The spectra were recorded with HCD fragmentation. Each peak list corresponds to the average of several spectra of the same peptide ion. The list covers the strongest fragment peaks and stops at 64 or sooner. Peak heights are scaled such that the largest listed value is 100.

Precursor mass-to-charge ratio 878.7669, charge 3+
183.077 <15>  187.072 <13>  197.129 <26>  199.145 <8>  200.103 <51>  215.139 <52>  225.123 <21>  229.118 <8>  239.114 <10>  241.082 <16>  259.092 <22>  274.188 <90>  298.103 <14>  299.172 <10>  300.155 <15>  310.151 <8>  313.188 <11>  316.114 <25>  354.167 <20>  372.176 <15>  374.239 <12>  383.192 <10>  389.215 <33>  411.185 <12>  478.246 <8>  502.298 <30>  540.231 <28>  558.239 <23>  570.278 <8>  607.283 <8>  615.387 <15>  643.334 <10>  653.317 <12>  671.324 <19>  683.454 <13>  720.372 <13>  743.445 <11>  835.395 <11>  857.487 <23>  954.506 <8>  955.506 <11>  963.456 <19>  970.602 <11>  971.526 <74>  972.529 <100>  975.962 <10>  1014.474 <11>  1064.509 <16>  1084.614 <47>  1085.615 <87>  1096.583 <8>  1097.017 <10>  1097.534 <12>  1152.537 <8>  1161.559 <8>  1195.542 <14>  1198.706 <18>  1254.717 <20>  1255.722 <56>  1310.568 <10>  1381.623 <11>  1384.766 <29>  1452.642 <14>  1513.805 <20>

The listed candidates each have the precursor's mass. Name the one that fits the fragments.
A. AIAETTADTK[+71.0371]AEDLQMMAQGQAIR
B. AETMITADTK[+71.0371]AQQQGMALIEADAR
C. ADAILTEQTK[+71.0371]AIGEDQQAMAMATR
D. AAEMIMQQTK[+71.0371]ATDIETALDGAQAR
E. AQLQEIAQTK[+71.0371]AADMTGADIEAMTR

AQLQEIAQTK[+71.0371]AADMTGADIEAMTR, option E.

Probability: 99%
Explained peaks:
| m/z | ion |
|---|---|
| 183.08 | b2-17 |
| 200.10 | b2 |
| 313.19 | b3 |
| 478.25 | y4 |
| 570.28 | b5 |
| 607.28 | y5 |
| 720.37 | y6 |
| 835.40 | y7 |
| 963.46 | y9 |
| 1064.51 | y10 |
| 1097.53 | y20^2 |
| 1152.54 | y21-18^2 |
| 1161.56 | y21^2 |
| 1195.54 | y11 |
| 1310.57 | y12 |
| 1381.62 | y13 |
| 1452.64 | y14 |